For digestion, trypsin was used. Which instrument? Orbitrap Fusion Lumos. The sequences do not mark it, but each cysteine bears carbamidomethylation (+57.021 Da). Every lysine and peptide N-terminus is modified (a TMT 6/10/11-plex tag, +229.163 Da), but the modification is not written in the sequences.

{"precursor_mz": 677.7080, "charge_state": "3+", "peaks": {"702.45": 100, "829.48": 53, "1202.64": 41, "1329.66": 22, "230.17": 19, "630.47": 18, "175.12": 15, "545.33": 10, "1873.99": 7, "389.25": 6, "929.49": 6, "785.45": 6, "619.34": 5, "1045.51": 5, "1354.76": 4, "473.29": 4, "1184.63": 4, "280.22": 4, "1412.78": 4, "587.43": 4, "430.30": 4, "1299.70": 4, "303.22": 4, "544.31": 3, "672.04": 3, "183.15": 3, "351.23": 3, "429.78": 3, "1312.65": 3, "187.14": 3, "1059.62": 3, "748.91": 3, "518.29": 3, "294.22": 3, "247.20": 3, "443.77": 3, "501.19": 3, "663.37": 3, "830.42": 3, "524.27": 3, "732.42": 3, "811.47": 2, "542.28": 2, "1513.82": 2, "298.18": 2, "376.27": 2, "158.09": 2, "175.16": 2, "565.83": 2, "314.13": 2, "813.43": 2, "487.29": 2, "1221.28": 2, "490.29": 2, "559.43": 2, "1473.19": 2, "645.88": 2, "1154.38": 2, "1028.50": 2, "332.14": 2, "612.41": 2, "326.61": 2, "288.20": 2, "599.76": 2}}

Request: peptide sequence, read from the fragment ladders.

The precursor, m/z 677.7080 with charge state 3+, has neutral mass 2030.102 Da.

y-ion ladder, read starting at the C-terminus, from H2O plus a proton (19.018):
y1 175.12: +156.10 = R
y2 288.20: +113.08 = L/I
y3 389.25: +101.05 = T
y4 518.29: +129.04 = E
y5 619.34: +101.05 = T
y6 732.42: +113.08 = L/I
y7 829.48: +97.06 = P
y 1329.66: +500.18 = residues left unassigned
Delta mass, final y ion to intact peptide (MH+): 701.45 = a gap, perhaps D + K(+229.16), after taking off the terminal +229.16

b series (read from the N-terminus; start 1.007, a proton):
b1 587.43: +586.42 = K(+229.16) with the terminal +229.16
b2 702.45: +115.02 = D
b 1202.64: +500.19 = residues left unassigned
b 1299.70: +97.06 = P
b 1412.78: +113.08 = L/I
b 1513.82: +101.04 = T

That gives KD{500.19}PLTETLR; these steps do not settle the rest. Any L could be I.

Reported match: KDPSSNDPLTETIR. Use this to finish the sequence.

Gap 500.19 -> PSSND (500.187)
Peptide mass: 2030.105 Da (calculated).

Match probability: 0.99
Matched peaks: {"y(1)-NH3": 158.09, "y(1)": 175.12, "whole tag": 230.17, "y(2)": 288.20, "b(1)^2": 294.22, "internal TET-H2O": 314.13, "internal TET": 332.14, "y(3)": 389.25, "b(4)^2": 443.77, "b(5)^2": 487.29, "internal PSSND": 501.19, "y(4)": 518.29, "internal PLTET": 542.28, "b(6)^2": 544.31, "a(1)": 559.43, "b(1)": 587.43, "y(5)": 619.34, "precursor-NH3^3": 672.04, "b(2)": 702.45, "y(6)": 732.42, "y(7)-H2O": 811.47, "y(7)": 829.48, "b(7)-H2O": 1184.63, "b(7)": 1202.64, "b(8)": 1299.70, "y(12)-NH3": 1312.65, "y(12)": 1329.66, "b(9)": 1412.78, "b(10)": 1513.82}